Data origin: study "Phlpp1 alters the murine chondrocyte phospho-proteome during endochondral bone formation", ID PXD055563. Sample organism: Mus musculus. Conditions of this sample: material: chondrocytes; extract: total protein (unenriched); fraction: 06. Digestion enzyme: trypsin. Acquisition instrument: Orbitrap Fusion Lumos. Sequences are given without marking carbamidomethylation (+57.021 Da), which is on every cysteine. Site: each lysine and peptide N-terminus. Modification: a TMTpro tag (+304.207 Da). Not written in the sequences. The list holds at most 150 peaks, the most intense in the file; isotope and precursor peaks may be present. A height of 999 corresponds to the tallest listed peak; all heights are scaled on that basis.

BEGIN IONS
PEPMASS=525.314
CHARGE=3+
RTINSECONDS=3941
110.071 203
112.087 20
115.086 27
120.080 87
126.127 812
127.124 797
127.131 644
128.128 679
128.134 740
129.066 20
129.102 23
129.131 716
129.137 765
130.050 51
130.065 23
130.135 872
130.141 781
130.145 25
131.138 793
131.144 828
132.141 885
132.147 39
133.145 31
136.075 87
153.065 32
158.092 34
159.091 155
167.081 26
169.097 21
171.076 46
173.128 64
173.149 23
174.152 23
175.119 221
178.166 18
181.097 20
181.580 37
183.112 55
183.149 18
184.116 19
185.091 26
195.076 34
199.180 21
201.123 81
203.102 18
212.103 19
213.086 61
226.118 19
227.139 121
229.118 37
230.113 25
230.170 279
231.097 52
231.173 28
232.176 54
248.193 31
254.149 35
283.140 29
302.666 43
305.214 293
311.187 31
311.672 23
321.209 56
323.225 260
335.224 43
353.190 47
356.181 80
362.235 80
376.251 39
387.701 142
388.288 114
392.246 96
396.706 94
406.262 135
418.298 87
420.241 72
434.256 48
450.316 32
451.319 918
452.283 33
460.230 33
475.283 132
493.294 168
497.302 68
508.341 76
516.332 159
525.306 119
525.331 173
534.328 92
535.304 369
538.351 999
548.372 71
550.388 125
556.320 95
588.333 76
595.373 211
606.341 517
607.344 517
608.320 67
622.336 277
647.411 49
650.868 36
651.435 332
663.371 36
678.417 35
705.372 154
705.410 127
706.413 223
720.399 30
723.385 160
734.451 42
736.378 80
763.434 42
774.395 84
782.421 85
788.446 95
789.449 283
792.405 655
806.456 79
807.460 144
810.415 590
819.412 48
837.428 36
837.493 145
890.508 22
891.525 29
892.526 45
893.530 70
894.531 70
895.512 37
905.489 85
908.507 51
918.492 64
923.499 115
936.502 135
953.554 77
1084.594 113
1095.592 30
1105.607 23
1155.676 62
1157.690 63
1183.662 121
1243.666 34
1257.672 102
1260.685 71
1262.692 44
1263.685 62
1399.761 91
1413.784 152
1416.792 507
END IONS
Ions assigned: tag reporter at 126.127, tag reporter at 127.124, tag reporter at 127.131, tag reporter at 128.128, tag reporter at 128.134, tag reporter at 129.131, tag reporter at 129.137, tag reporter at 130.135, tag reporter at 130.141, tag reporter at 130.145, tag reporter at 131.138, tag reporter at 131.144, tag reporter at 132.141, tag reporter at 132.147, tag reporter at 133.145, intact tag at 305.214, b1 at 392.246, y1 at 451.319, b2-H2O at 475.283, b2 at 493.294, y2 at 538.351, b3 at 622.336, y3 at 651.435, b4-H2O at 705.372, b4 at 723.385, a5 at 782.421, b5-H2O at 792.405, b5 at 810.415, b6-H2O at 905.489, b6 at 923.499, b8-H2O at 1105.607
Sequence: STETSIISK (confident)
Modified residues: only the fixed ones
Chemical formula: C56[13C]14H122N12[15N]4O23
Backbone bonds with an ion: 8 of 8
Protein: Transcriptional regulator ATRX (Atrx, Q61687)
Species: Mus musculus
Order not shown by the fragments: none